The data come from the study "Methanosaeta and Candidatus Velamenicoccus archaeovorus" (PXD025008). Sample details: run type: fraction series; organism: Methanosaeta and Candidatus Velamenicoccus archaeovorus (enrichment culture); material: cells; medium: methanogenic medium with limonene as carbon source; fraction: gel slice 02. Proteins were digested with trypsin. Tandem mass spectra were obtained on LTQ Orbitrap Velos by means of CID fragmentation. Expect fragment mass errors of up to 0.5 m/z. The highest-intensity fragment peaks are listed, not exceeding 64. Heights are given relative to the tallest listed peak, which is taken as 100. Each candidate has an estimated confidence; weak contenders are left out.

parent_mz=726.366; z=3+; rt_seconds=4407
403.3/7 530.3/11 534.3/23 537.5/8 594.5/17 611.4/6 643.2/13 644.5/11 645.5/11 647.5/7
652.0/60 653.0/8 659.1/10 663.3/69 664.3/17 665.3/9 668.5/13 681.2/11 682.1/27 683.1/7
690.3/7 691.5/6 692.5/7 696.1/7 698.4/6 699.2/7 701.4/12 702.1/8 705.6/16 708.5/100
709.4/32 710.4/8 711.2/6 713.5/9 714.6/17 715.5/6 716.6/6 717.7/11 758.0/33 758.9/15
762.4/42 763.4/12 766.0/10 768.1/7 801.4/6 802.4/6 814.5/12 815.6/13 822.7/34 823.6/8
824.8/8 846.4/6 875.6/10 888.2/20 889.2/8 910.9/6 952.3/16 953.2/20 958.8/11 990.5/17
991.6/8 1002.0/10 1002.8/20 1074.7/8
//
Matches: {"VDM[Oxidation]VQDKELIDLVEMEVR": "near certain, 99%"}
Modified residues: oxidation on M3; Monoisotopic mass: 2176.0756 Da; Explained intensity: 49%; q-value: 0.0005; Precursor neutral mass: 2176.076 Da; Order not shown by the fragments: V1-L9, E16-V17
Identified fragments: 403.3 (y3), 534.3 (y4), 663.3 (y5), 762.4 (y6), 875.6 (y7), 990.5 (y8), 1074.7 (b9), 594.5 (b10(2+)), 652.0 (b11(2+)), 708.5 (b12(2+)), 758.0 (b13(2+)), 822.7 (b14(2+)), 888.2 (b15(2+)), 1002.0 (b17(2+)), 664.3 (y5 iso1), 763.4 (y6 iso1), 991.6 (y8 iso1)